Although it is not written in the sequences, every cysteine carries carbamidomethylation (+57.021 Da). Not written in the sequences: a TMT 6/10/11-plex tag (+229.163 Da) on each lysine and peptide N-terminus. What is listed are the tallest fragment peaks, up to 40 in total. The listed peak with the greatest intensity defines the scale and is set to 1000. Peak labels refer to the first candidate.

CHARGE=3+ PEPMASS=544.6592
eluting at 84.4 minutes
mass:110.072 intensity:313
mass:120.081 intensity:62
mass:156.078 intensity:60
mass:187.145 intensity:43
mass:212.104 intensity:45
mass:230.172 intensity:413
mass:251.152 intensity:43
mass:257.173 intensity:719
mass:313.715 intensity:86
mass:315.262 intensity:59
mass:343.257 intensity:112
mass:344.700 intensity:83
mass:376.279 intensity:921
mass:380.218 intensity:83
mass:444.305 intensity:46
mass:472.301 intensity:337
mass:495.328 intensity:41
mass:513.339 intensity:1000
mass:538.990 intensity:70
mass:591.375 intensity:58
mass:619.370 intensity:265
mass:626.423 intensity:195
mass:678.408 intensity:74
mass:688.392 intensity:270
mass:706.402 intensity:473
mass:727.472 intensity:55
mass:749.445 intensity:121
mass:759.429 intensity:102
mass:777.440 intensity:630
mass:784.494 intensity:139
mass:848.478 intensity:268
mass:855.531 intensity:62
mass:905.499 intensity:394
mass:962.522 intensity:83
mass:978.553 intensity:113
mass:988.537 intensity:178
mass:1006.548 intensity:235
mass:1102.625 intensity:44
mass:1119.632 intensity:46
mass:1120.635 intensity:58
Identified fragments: y1 +K (376.279), y2 +H (513.339), y2^2+ (257.173), y3 +L (626.423), y3^2+ (313.715), y4 +T (727.472), y5 +G (784.494), y6 +A (855.531), b1 +L (343.257), b2 +E (472.301), b3 +F (619.370), b4 +S (706.402), b5 +A (777.440), b6 +A (848.478), b7 +G (905.499), b8 +T (1006.548), b9 +L (1119.632), y2-18 (495.328), b4-18 (688.392), b5-18 (759.429), b8-18 (988.537), a1 (315.262), a2 (444.305), a3 (591.375), a4 (678.408), a5 (749.445), a8 (978.553), LH internal (251.152), immonium H (110.072), immonium F (120.081), intact tag (230.172), b9 M+1 (1120.635)
Peptide: LEFSAAGTLHK
Estimated probability: 99%
Close rivals: nothing close
Modifications: only the fixed ones
Intensity explained: 94%
Backbone bonds with an ion: 10 of 10
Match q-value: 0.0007
Protein: DUF1934 domain-containing protein (Dhaf_4847, B8G0A6)
Position in protein: 23-33
Organism: Desulfitobacterium hafniense
Observed mass: 1630.956 Da

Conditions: The sample derives from Desulfitobacterium hafniense DCB-2. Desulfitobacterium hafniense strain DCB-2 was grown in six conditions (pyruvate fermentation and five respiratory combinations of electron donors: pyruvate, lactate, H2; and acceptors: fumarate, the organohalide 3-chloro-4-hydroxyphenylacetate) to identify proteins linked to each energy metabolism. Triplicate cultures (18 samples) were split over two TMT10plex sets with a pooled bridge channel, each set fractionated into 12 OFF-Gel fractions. enzyme=trypsin. Instrument used: Orbitrap Fusion Lumos. Fragmentation used: HCD.